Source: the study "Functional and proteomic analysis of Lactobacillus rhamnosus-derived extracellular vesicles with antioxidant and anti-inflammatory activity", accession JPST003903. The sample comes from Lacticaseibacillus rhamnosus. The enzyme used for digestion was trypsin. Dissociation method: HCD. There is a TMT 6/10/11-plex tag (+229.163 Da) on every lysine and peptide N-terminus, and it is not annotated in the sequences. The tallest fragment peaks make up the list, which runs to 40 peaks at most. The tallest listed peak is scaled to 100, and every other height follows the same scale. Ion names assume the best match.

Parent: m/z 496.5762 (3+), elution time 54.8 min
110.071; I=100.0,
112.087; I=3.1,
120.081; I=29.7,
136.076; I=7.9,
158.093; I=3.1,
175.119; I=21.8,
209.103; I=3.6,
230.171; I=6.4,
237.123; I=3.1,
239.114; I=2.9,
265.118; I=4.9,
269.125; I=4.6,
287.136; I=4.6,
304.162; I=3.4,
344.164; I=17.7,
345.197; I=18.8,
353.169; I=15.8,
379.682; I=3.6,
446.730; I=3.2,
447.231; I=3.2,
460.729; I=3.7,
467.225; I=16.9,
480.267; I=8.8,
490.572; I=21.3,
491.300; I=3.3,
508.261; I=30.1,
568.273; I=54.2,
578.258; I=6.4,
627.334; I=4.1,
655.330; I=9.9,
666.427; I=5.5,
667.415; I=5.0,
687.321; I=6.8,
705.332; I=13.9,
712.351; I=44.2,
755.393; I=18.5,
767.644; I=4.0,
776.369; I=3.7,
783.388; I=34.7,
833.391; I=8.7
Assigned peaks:
y1 +R 175.119
y2 +E 304.162
y3 +Y 467.225
y4 +T 568.273
y5 +H 705.332
y5^2 353.169
y6 +A 776.369
y7 +G 833.391
b1 +D 345.197
b2 +Y 508.261
b3 +F 655.330
b4 +G 712.351
b5 +A 783.388
b6^2 +H 460.729
y1-17 158.093
y2-17 287.136
y5-18 687.321
y5-18^2 344.164
y6-18^2 379.682
a2 480.267
a3 627.334
a5 755.393
parent-18^3 490.572
internal AH 209.103
internal TY-28 237.123
internal HT 239.114
internal TY 265.118
imm. H 110.071
imm. R-17 112.087
imm. F 120.081
imm. Y 136.076
intact tag 230.171
Peptide matches:
- DYFGAHTYER (99%)
Share of listed intensity explained: 94%
Order not fixed by the main ion series: none